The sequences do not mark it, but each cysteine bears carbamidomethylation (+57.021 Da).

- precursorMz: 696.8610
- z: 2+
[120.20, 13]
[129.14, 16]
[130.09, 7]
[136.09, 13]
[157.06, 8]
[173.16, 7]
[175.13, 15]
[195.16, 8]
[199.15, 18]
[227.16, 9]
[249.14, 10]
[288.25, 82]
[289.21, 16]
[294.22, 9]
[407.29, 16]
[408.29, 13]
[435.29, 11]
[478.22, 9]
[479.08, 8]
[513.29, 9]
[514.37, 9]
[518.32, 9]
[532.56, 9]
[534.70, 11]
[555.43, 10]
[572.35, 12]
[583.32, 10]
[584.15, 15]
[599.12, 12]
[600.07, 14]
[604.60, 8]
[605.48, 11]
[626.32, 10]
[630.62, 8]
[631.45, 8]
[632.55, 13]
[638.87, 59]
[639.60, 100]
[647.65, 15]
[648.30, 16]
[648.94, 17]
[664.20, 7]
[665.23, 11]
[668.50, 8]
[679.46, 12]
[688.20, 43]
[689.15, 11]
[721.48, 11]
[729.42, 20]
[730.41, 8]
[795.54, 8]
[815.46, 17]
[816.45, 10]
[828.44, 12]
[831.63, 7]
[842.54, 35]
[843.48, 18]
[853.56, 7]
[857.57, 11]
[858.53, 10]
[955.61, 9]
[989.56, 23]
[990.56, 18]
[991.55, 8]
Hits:
1. EPLIIS(ph)KEDIR - weak
2. EPLILS(ph)KEDIR - weak
I/L variants: identical fragment masses.
Precursor neutral mass: 1391.707 Da
Annotated peaks under the best match: y1-18 = 157.06; y1 = 175.13; a2 = 199.15; b2 = 227.16; y2 = 288.25; b4-18 = 435.29; y4-18 = 514.37; y10^2 = 632.55; precursor-18^2 = 688.20; y6-98 = 729.42; y6-98 isotope = 730.41; y7-98 = 842.54; y8-98 = 955.61

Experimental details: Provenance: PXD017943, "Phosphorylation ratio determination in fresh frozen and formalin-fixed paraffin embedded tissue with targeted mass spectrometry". The sample material stems from Homo sapiens. Tissue sections lysed in Rapigest (FFPE after xylene/ethanol deparaffinisation, 90°C), reduced, alkylated, trypsin digested, spiked with SIL peptides, C18 desalted and Fe-NTA enriched on AssayMAP Bravo; PRM on Orbitrap Fusion Lumos. Recorded on Orbitrap Fusion Lumos. Fragment m/z values are accurate only to about 0.5.